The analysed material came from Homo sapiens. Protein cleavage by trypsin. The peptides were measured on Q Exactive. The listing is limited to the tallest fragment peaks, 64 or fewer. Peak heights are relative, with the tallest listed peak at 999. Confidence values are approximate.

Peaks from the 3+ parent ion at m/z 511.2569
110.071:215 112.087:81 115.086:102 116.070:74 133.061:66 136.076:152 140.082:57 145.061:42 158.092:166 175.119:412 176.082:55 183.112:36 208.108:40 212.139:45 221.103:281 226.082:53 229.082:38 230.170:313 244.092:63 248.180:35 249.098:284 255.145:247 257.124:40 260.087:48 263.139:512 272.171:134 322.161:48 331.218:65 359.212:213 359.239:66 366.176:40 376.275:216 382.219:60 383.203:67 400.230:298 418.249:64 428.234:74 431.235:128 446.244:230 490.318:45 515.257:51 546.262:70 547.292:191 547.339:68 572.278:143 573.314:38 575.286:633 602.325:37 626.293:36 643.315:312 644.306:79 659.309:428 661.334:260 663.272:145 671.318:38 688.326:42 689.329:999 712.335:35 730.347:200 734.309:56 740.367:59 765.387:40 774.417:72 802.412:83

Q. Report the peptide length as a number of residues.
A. Length: 12 residues.

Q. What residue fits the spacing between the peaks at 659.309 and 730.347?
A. The gap amounts to 71.038; the matching residue is alanine (A) at residue mass 71.037.

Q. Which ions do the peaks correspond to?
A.
y1 +R	175.12
y2 +P	272.17
y3 +Q	400.23
y4 +D	515.26
y5 +G	572.28
y6 +S	659.31
y7 +A	730.35
b1 +(tmt)-E	359.21
b2 +S	446.24
b3 +E	575.29
b4 +N	689.33
b5 +L	802.41
y1-NH3	158.09
y2-NH3	255.15
y3-H2O	382.22
y3-NH3	383.20
y7-H2O	712.34
b2-H2O	428.23
b4-H2O	671.32
a1	331.22
a2	418.25
a3	547.29
a4	661.33
a5	774.42
internal-SG	145.06
internal-EN-H2O	226.08
internal-EN	244.09
internal-SGD	260.09
imm R-NH3	112.09
cleaved tag	230.17

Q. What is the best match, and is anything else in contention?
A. (tmt)-ESENLASGDQPR (confident)